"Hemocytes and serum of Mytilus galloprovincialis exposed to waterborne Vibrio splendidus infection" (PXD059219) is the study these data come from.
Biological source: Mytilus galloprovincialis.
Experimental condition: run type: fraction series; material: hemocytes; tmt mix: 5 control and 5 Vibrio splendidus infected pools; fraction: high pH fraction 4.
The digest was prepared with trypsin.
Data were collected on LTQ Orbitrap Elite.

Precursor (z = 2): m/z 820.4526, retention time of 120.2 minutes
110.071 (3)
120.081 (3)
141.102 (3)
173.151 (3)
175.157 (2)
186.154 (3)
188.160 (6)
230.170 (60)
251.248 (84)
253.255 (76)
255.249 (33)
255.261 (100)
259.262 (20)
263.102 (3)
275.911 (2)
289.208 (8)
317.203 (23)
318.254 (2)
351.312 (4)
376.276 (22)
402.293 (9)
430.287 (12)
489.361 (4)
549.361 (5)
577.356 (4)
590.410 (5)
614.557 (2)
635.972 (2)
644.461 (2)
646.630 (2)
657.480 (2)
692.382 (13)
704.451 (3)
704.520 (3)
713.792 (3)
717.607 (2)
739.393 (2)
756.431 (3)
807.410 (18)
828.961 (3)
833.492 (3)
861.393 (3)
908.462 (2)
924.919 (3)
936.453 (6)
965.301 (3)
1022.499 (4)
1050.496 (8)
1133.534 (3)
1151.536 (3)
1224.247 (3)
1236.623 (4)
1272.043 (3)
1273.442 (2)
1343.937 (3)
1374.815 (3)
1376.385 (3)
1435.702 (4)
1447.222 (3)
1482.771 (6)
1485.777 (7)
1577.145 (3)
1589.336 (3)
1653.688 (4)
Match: (tmt)-SLFDDENTIK(tmt) (prob. 0.99)
PTMs: a TMT 6/10/11-plex tag on the N-terminus and a TMT 6/10/11-plex tag on K10
Molecular formula: C67[13C]8H120N14[15N]2O24
Calculated mass: 1638.8870 Da
Precursor mass error: +2.2 ppm
Intensity explained: 34%
Cleavages seen: 9 of 9
Observed mass: 1638.891 Da
Fragment assignments:
110.071 (3) unknown
120.081 (3) imm. F
141.102 (3) unknown
173.151 (3) unknown
175.157 (2) unknown
186.154 (3) unknown
188.160 (6) unknown
230.170 (60) cleaved tag
251.248 (84) unknown
253.255 (76) unknown
255.249 (33) unknown
255.261 (100) unknown
259.262 (20) unknown
263.102 (3) unknown
275.911 (2) unknown
289.208 (8) a1
317.203 (23) b1
318.254 (2) unknown
351.312 (4) unknown
376.276 (22) y1
402.293 (9) a2
430.287 (12) b2
489.361 (4) y2
549.361 (5) a3
577.356 (4) b3
590.410 (5) y3
614.557 (2) unknown
635.972 (2) unknown
644.461 (2) unknown
646.630 (2) unknown
657.480 (2) unknown
692.382 (13) b4
704.451 (3) y4
704.520 (3) unknown
713.792 (3) unknown
717.607 (2) unknown
739.393 (2) unknown
756.431 (3) unknown
807.410 (18) b5
828.961 (3) unknown
833.492 (3) y5
861.393 (3) unknown
908.462 (2) a6
924.919 (3) unknown
936.453 (6) b6
965.301 (3) unknown
1022.499 (4) a7
1050.496 (8) b7
1133.534 (3) b8-H2O
1151.536 (3) b8
1224.247 (3) unknown
1236.623 (4) unknown
1272.043 (3) unknown
1273.442 (2) unknown
1343.937 (3) unknown
1374.815 (3) unknown
1376.385 (3) unknown
1435.702 (4) unknown
1447.222 (3) unknown
1482.771 (6) unknown
1485.777 (7) unknown
1577.145 (3) unknown
1589.336 (3) unknown
1653.688 (4) unknown